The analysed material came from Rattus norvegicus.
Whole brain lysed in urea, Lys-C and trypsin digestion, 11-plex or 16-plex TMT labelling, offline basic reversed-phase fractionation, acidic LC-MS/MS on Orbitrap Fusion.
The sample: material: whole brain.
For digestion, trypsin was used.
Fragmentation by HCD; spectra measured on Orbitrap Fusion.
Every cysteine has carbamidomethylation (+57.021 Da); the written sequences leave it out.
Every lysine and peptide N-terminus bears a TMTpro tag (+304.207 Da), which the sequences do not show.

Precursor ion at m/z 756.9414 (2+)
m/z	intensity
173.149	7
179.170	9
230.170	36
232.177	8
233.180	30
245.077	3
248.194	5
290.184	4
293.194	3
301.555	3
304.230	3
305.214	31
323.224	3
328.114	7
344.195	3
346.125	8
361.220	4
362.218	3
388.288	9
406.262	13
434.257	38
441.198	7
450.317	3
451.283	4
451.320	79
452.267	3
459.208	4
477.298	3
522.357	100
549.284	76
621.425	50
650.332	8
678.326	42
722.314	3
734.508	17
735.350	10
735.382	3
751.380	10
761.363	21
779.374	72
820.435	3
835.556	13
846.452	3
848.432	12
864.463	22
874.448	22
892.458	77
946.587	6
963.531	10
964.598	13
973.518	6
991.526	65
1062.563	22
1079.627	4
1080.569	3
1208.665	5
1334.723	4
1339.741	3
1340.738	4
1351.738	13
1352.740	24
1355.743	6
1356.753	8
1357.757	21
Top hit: EDETLVAK - near certain
Elemental formula: C54[13C]14H115N11[15N]4O22
Theoretical neutral mass: 1511.8692 Da
Precursor mass error: -0.6 ppm
Intensity explained: 76%
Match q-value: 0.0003
Order taken from the database: none
Annotated peaks:
173.149	7	unknown
179.170	9	unknown
230.170	36	unknown
232.177	8	unknown
233.180	30	unknown
245.077	3	int. DE
248.194	5	unknown
290.184	4	unknown
293.194	3	unknown
301.555	3	unknown
304.230	3	unknown
305.214	31	intact tag
323.224	3	unknown
328.114	7	int. DET-H2O
344.195	3	unknown
346.125	8	int. DET
361.220	4	unknown
362.218	3	unknown
388.288	9	unknown
406.262	13	a_1
434.257	38	b_1
441.198	7	unknown
450.317	3	unknown
451.283	4	unknown
451.320	79	y_1
452.267	3	unknown
459.208	4	int. DETL
477.298	3	unknown
522.357	100	y_2
549.284	76	b_2
621.425	50	y_3
650.332	8	a_3
678.326	42	b_3
722.314	3	unknown
734.508	17	y_4
735.350	10	unknown
735.382	3	unknown
751.380	10	a_4
761.363	21	b_4-H2O
779.374	72	b_4
820.435	3	unknown
835.556	13	y_5
846.452	3	unknown
848.432	12	unknown
864.463	22	a_5
874.448	22	b_5-H2O
892.458	77	b_5
946.587	6	y_6-H2O
963.531	10	a_6
964.598	13	y_6
973.518	6	b_6-H2O
991.526	65	b_6
1062.563	22	b_7
1079.627	4	y_7
1080.569	3	unknown
1208.665	5	unknown
1334.723	4	unknown
1339.741	3	unknown
1340.738	4	unknown
1351.738	13	unknown
1352.740	24	unknown
1355.743	6	unknown
1356.753	8	unknown
1357.757	21	unknown